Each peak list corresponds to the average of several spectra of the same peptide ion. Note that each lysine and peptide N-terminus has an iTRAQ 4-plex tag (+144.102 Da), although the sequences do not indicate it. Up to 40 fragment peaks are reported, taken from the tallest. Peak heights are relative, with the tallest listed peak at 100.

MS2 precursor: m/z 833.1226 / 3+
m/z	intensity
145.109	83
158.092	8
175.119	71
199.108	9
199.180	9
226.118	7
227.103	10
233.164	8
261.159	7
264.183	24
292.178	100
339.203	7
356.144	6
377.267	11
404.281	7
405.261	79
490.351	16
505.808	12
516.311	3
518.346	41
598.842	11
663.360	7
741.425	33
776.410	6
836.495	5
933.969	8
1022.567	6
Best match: FILIGSGNPEEGELRPQLLDR, confident
Modified residues: only the fixed ones; Calculated monoisotopic mass: 2496.3458 Da; Explained intensity: 93%; Backbone bonds with an ion: 11 of 20; Residues whose order the peaks leave open: G5-N8, P9-E10, G12-E13, L14-R15, P16-Q17, L18-D20
Fragment annotation: 145.109 whole tag | 158.092 y1-NH3 | 175.119 y1 | 199.108 internal PE-CO | 226.118 internal PQ | 227.103 internal PE | 264.183 a1 | 292.178 b1 | 339.203 internal PQL | 356.144 internal PEE | 377.267 a2 | 405.261 b2 | 490.351 a3 | 505.808 y8^2 | 516.311 y4 | 518.346 b3 | 598.842 y10^2 | 663.360 y11^2 | 741.425 y6 | 776.410 y13^2 | 933.969 y17^2

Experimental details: Species: Arabidopsis thaliana. The spectra were recorded with HCD fragmentation.